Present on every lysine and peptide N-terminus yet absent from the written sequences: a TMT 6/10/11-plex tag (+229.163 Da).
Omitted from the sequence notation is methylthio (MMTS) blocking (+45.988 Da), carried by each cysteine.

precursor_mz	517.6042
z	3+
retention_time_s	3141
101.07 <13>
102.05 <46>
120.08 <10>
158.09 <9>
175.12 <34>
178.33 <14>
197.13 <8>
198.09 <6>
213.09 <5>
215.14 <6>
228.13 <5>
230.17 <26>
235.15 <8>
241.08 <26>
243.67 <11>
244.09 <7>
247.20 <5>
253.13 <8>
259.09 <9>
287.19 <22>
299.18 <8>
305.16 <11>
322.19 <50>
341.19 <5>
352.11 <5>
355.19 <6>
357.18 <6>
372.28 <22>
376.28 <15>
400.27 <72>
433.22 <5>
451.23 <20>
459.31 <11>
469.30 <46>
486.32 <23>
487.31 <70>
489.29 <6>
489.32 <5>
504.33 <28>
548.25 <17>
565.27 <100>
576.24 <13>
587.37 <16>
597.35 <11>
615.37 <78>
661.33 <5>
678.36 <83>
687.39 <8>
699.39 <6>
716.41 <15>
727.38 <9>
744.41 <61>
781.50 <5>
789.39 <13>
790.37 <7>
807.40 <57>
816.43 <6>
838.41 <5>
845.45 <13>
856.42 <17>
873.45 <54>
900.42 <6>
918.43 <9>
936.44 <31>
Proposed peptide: GLSQEQ[Deamidated]LNEFR (prob. 99%)
PTMs: deamidation on Q6 | Chemical formula: C64[13C]4H108N17[15N]O23 | Error: -2.0 ppm | Intensity explained: 84% | Backbone bonds with an ion: 10 of 10 | Protein: Alpha-actinin-3 (Actn3, O88990) | Location: 755-765 | Organism: Mus musculus | Order taken from the database: none
Peak identities: 175.12 is y1 | 322.19 is y2 | 451.23 is y3 | 565.27 is y4 | 678.36 is y5 | 807.40 is y6 | 936.44 is y7 | 287.19 is b1 | 400.27 is b2 | 487.31 is b3 | 615.37 is b4 | 744.41 is b5 | 873.45 is b6 | 158.09 is y1-NH3 | 305.16 is y2-NH3 | 433.22 is y3-H2O | 548.25 is y4-NH3 | 661.33 is y5-NH3 | 789.39 is y6-H2O | 790.37 is y6-NH3 | 918.43 is y7-H2O | 469.30 is b3-H2O | 597.35 is b4-H2O | 727.38 is b5-NH3 | 856.42 is b6-NH3 | 372.28 is a2 | 459.31 is a3 | 587.37 is a4 | 716.41 is a5 | 845.45 is a6 | 228.13 is LN internal | 241.08 is EQ[Deamidated]-H2O internal | 244.09 is NE internal | 259.09 is EQ[Deamidated] internal | 357.18 is Q[Deamidated]LN internal | 101.07 is immonium Q | 102.05 is immonium E | 120.08 is immonium F | 230.17 is cleaved tag

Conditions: The sample comes from Mus musculus. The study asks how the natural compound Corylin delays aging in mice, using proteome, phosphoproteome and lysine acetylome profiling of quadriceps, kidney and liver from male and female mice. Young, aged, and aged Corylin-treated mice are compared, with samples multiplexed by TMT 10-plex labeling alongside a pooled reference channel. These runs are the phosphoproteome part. Conditions of this sample: strain: C57BL/6J; material: quadriceps muscle; extract: TiO2 phosphopeptide enrichment (acetyl-lysine flow-through); sex: female; mixed groups: young, aged, aged + Corylin, pooled reference. The digestion used trypsin. The mass spectrometer was Orbitrap Fusion Lumos.